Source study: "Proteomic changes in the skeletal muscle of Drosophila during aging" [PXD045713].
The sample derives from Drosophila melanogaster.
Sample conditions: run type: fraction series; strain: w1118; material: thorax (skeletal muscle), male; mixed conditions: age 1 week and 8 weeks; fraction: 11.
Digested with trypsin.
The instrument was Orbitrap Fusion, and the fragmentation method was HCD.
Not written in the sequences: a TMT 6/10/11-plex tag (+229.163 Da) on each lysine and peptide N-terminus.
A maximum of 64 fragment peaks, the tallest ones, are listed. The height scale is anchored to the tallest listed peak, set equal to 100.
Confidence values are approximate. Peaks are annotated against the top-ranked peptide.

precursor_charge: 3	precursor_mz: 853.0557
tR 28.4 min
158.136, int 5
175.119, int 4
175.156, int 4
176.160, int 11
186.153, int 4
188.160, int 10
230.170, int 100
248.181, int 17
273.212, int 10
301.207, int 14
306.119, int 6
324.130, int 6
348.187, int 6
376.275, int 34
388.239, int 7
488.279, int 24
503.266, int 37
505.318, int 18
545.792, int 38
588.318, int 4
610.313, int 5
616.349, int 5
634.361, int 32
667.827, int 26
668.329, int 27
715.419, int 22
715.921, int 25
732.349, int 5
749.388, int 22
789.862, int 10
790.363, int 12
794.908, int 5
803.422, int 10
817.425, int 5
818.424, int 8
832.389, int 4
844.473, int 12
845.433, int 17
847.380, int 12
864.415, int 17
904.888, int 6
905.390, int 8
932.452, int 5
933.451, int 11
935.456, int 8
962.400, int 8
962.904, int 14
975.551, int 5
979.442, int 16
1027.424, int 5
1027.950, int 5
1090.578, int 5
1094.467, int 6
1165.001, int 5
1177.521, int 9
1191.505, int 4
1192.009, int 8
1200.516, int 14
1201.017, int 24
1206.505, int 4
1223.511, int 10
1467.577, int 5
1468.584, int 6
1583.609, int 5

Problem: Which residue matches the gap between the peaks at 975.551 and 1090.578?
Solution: The residue matching the gap of 115.027 is aspartate (D), residue mass 115.027.

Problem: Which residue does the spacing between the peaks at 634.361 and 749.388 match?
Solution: The interval measures 115.027 and matches aspartate (D), residue mass 115.027.

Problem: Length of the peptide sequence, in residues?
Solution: 16 residues.

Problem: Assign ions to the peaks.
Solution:
376.275 y(1)+
505.318 y(2)+
634.361 y(3)+
749.388 y(4)+
864.415 y(5)+
979.442 y(6)+
1094.467 y(7)+
1223.511 y(8)+
1467.577 y(10)+
1027.950 y(13)++
301.207 b(1)+
388.239 b(2)+
503.266 b(3)+
975.551 b(5)+
488.279 b(5)++
1090.578 b(6)+
545.792 b(6)++
610.313 b(7)++
667.827 b(8)++
732.349 b(9)++
789.862 b(10)++
847.380 b(11)++
904.888 b(12)++
962.400 b(13)++
616.349 y(3)-H2O+
273.212 a(1)+
588.318 int DKD
230.170 whole tag
668.329 b(8)++ M+1
790.363 b(10)++ M+1
905.390 b(12)++ M+1
962.904 b(13)++ M+1
1468.584 y(10)+ M+1

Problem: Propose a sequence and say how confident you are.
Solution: ASDKDDEDEDDDDEEK
ID confidence: 0.99
Alternatives: none